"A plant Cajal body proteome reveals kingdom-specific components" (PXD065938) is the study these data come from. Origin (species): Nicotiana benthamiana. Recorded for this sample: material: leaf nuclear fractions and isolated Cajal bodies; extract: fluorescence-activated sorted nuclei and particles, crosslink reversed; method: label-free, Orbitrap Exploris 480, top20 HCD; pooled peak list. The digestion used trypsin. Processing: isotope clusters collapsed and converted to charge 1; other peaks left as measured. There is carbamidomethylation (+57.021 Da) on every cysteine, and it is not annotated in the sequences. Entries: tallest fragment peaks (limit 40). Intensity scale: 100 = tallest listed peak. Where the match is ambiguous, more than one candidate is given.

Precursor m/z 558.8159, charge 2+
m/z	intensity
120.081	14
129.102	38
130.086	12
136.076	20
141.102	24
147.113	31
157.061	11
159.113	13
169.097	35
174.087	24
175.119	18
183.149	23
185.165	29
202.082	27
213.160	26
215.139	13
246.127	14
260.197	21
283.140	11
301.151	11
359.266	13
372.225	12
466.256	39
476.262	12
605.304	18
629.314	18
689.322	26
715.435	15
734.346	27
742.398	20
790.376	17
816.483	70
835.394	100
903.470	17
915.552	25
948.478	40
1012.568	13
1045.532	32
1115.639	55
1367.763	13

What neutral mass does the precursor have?
Using (m/z − 1.00728) × 2, the mass is 1115.617 Da.

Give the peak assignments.
147.113 [y1], 260.197 [y2], 359.266 [y3], 715.435 [y6], 816.483 [y7], 915.552 [y8], 202.082 [b2], 301.151 [b3], 129.102 [y1-H2O], 130.086 [y1-NH3], 283.140 [b3-H2O], 174.087 [a2]

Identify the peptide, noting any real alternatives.
NSVTNEIVIK
How sure: 0.99

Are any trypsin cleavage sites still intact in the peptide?
None.